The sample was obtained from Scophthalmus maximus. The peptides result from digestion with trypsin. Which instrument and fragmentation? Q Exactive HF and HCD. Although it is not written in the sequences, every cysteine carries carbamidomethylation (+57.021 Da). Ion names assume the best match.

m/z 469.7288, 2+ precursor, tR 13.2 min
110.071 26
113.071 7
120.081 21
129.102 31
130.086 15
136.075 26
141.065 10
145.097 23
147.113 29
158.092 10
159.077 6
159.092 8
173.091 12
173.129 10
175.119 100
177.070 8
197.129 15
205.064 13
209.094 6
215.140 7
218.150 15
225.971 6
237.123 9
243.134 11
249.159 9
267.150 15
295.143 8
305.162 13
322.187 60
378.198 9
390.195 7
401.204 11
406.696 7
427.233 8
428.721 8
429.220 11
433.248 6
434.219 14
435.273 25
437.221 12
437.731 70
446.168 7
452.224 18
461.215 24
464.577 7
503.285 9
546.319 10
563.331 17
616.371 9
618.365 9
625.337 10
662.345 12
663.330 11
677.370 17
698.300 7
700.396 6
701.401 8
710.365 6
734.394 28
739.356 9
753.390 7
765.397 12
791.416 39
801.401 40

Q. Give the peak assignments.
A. 175.12 (y1); 437.73 (p-64^2); 322.19 (y2); 791.42 (y7); 734.39 (y6); 435.27 (y3); 461.22 (p-17^2); 120.08 (F immonium); 563.33 (y4); 677.37 (y5); 205.06 (b2); 305.16 (y2-17); 158.09 (y1-17); 141.07 (b2-64); 177.07 (a2)

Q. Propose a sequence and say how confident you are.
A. M[Oxidation]GGNQLFR [confident, 99%]

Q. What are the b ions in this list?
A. b2.

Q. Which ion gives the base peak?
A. m/z 175.119 represents y1, namely the last residue (R), charge 1+.

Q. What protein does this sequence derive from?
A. Polypeptide N-acetylgalactosaminyltransferase (F2P81_010828, A0A6A4T3Z8), residues 525 to 532 (other genes whose proteins hold it: 1).